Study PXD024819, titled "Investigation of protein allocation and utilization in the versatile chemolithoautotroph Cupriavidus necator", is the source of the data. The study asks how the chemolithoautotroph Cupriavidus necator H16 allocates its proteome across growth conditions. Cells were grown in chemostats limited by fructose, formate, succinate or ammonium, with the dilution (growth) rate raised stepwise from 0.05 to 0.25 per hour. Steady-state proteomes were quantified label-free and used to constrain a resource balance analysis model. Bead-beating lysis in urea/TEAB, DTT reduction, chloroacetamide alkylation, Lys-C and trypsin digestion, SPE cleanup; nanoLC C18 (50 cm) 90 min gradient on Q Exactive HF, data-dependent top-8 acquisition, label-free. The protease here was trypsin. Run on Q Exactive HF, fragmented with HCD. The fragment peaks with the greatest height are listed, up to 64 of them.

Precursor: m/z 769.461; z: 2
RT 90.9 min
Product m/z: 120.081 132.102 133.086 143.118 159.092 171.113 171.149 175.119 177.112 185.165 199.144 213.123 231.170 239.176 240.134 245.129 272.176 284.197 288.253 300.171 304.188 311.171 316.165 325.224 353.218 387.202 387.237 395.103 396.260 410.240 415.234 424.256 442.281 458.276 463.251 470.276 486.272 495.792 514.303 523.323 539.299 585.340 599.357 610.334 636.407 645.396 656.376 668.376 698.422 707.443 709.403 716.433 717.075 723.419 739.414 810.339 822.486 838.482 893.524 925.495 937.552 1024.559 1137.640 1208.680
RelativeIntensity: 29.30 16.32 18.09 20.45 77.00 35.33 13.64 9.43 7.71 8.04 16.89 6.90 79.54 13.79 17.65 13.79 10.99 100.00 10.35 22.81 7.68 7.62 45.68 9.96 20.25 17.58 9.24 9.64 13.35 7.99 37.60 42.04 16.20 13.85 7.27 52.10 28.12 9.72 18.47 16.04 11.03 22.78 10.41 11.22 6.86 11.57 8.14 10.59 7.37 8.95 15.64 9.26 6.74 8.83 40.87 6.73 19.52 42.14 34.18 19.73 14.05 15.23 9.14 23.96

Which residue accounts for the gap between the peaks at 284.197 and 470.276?
The spacing comes out at 186.079. That corresponds to tryptophan (W), residue mass 186.079.

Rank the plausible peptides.
GIIWPAAIAPFAVVI
Confidence: almost certain
Runners-up: none

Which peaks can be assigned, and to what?
- y1, 132.102
- y2, 231.170
- y6, 645.396
- y7, 716.433
- b2, 171.113
- b3, 284.197
- b4, 470.276
- b7, 709.403
- b8, 822.486
- b9, 893.524
- b11, 1137.640
- b12, 1208.680
- a2, 143.118
- a4, 442.281
- VV-CO internal, 171.149
- VV internal, 199.144
- PAA internal, 240.134
- PF internal, 245.129
- IW-CO internal, 272.176
- IW internal, 300.171
- APF internal, 316.165
- PAAI internal, 353.218
- APFA internal, 387.202
- PFAV internal, 415.234
- PAAIA internal, 424.256
- PFAVV internal, 514.303
- immonium F, 120.081
- immonium W, 159.092

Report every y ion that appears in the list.
y1, y2, y6 and y7.

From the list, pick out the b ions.
b2, b3, b4, b7, b8, b9, b11 and b12.